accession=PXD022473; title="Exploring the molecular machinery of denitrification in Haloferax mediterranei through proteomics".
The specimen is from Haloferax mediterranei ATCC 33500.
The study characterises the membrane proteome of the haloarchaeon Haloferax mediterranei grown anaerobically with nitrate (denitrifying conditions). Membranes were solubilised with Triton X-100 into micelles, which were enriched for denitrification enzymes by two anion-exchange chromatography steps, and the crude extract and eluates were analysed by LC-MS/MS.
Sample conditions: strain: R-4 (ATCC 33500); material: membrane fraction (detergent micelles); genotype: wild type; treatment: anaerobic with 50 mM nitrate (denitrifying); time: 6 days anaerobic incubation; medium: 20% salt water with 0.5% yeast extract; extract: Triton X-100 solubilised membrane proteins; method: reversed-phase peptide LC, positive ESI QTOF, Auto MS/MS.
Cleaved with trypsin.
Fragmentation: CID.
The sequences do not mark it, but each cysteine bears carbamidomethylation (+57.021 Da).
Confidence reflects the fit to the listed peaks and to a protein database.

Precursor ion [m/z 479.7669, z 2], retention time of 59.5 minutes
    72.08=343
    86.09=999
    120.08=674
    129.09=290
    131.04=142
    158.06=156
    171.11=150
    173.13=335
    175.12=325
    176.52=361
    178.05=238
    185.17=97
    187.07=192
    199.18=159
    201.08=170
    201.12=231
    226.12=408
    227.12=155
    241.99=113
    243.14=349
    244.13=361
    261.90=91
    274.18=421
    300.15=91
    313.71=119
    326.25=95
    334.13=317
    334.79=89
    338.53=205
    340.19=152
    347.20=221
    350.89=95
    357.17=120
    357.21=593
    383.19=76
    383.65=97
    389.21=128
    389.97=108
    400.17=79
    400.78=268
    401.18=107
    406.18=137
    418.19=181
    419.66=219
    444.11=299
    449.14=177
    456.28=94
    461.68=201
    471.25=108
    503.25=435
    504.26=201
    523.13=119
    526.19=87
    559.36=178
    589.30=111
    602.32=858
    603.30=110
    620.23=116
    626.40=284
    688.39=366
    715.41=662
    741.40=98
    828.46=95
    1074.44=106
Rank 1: [Carbamyl]-SLLVNDVR
Assignment confidence: 90%
Competing matches: none found
Theoretical neutral mass: 957.5243 Da
Explained intensity: 36%
Bonds covered: 6 of 7
Protein's organism: Haloferax mediterranei
Identified fragments: Imm-V (72.08); Imm-L/I (86.09); b1 (131.04); y1 (175.12); b2-H2O (226.12); b2 (244.13); b3 (357.21); y3 (389.21); b4 (456.28); parent-NH3 2+ (471.25); y4 (503.25); y5 (602.32); y6 (715.41)